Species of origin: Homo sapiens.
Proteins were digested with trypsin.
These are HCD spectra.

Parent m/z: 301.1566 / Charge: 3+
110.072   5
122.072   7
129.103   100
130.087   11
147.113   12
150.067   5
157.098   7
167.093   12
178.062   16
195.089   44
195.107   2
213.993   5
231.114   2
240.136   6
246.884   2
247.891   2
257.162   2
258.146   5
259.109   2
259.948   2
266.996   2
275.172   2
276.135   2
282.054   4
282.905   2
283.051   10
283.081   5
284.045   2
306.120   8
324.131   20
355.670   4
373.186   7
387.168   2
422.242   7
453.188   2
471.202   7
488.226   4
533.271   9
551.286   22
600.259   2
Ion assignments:
110.07	H immonium
129.10	a2
130.09	y1-NH3
147.11	y1
157.10	b2
167.09	int GH-CO
195.09	int GH
257.16	y2-H2O
258.15	y2-NH3
275.17	y2
276.14	int FQ
306.12	int GHE-H2O
324.13	int GHE
373.19	y6²⁺
422.24	y3
471.20	int GHEF
533.27	y4-H2O
551.29	y4
Top hit: GVGHEFQK
Estimated confidence: 99%
Molecular formula: C40H60N12O12; Calculated monoisotopic mass: 900.4454 Da; Precursor error: +2.9 ppm; Explained intensity: 76%; Backbone bonds with an ion: 5 of 7; Protein's organism: Homo sapiens; Order not fixed by the main ion series: G1-V2, G3-H4